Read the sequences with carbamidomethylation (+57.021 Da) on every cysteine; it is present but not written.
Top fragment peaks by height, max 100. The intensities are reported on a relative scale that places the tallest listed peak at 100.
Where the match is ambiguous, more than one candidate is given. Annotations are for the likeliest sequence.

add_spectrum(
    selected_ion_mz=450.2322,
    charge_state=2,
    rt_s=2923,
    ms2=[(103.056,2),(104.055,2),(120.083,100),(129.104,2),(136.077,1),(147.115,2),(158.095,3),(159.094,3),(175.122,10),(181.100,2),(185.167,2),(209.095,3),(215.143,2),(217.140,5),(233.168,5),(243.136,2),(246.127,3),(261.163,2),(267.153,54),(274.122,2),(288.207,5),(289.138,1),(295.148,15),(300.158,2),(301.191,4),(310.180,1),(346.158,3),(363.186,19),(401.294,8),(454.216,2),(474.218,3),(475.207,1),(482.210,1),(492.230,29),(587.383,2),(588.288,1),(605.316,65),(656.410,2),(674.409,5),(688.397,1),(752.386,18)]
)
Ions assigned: 175.12 is y1 +R, 363.19 is y3 +GM, 492.23 is y4 +E, 605.32 is y5 +I, 752.39 is y6 +F, 295.15 is b2 +FF, 158.10 is y1-17, 289.14 is y2-17, 346.16 is y3-17, 474.22 is y4-18, 475.21 is y4-17, 588.29 is y5-17, 267.15 is a2, 215.14 is IE-28 internal, 233.17 is FI-28 internal, 243.14 is IE internal, 261.16 is FI internal, 300.16 is IEG internal, 104.06 is immonium M, 120.08 is immonium F
Proposed sequence: FFIEGMR - 99%
Mods: none | Theoretical neutral mass: 898.4371 Da | Error: +14.1 ppm | Intensity explained: 86% | Bonds covered: 5 of 6 | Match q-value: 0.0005 | Neutral mass: 898.450 Da | Order not fixed by the main ion series: G5-M6

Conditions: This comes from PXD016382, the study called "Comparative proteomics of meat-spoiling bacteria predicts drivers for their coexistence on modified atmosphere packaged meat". Recorded for this sample: material: bacterial cells; medium: meat simulation medium; time: exponential growth phase. Proteolytic enzyme: trypsin. Instrument: Q Exactive HF-X, HCD.